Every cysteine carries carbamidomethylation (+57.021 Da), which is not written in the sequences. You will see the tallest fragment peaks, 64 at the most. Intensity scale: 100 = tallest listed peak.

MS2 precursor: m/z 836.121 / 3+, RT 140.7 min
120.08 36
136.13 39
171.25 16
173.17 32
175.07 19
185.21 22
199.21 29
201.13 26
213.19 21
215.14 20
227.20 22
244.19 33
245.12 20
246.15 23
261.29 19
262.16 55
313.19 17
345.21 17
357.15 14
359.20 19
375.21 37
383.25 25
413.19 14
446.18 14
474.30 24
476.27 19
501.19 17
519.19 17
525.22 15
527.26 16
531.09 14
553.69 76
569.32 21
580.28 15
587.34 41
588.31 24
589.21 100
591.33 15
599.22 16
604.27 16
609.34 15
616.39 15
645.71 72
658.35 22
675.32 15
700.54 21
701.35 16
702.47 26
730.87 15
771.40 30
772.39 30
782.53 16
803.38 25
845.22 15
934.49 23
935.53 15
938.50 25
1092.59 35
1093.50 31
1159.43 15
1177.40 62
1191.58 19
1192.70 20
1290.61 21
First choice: SITGPAAFIETNIVGTYALLEVAR (firm, 99%)
Calculated monoisotopic mass: 2505.3479 Da
Share of listed intensity explained: 30%
Bond coverage: 13 of 23
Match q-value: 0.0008
Measured neutral mass: 2505.341 Da
Stretches of unproven order: S1-I2, T3-G4, P5-A6, A7-I13, G15-T16
Explained peaks:
m/z 120.08: immonium F
m/z 136.13: immonium Y
m/z 173.17: a2
m/z 175.07: y1
m/z 201.13: b2
m/z 246.15: y2
m/z 345.21: y3
m/z 359.20: b4
m/z 474.30: y4
m/z 527.26: b6
m/z 569.32: y5-18
m/z 580.28: b7-18
m/z 587.34: y5
m/z 658.35: b13(2+)
m/z 700.54: y6
m/z 771.40: y7
m/z 934.49: y8
m/z 935.53: y8 iso1
m/z 1092.59: y10
m/z 1191.58: y11

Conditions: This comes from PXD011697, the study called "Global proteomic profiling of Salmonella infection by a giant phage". The sample material stems from Salmonella phage SPN3US. Sample conditions: material: cells; medium: M9CA medium with glucose. Digestion: trypsin. Instrument for these spectra: Orbitrap Fusion Lumos. MS2 resolution: low (0.5 m/z tolerance).